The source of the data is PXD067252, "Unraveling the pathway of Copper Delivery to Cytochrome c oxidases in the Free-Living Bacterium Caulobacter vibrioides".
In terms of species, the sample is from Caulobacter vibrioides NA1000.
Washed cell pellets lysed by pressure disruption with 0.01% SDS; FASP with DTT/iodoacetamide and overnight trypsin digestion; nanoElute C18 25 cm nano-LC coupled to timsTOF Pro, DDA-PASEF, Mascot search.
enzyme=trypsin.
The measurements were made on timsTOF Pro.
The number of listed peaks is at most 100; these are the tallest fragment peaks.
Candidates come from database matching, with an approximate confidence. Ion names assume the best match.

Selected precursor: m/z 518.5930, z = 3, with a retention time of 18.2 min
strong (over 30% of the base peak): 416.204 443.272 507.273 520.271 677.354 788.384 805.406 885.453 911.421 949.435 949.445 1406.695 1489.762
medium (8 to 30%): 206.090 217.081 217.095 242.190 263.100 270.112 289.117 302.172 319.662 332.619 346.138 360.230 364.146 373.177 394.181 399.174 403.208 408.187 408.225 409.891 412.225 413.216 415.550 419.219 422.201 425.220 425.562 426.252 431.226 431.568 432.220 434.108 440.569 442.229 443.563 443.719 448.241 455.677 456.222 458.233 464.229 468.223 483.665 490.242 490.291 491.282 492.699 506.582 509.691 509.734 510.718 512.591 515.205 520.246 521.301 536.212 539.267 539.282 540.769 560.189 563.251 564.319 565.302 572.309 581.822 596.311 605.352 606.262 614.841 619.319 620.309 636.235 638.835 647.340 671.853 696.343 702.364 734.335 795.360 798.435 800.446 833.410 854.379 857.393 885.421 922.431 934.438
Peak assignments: 360.23 -> y3; 507.27 -> y4; 949.45 -> y8; 539.27 -> y9++; 431.23 -> y11+++; 1406.70 -> y12; 263.10 -> b2; 364.15 -> b3; 702.36 -> b6; 443.27 -> y4-CH4SO; 490.24 -> y4-NH3; 572.31 -> y5-CH4SO; 788.38 -> y7-CH4SO; 346.14 -> b3-H2O; 512.59 -> p-H2O+++
Best hit: FDTIKPSEEM[+15.9949]KGR (0.90)
Modifications: oxidation on M10
Calculated mass: 1552.7555 Da
Backbone bonds with an ion: 8 of 12
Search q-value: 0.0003
Order not shown by the fragments: S7-E9, K11-R13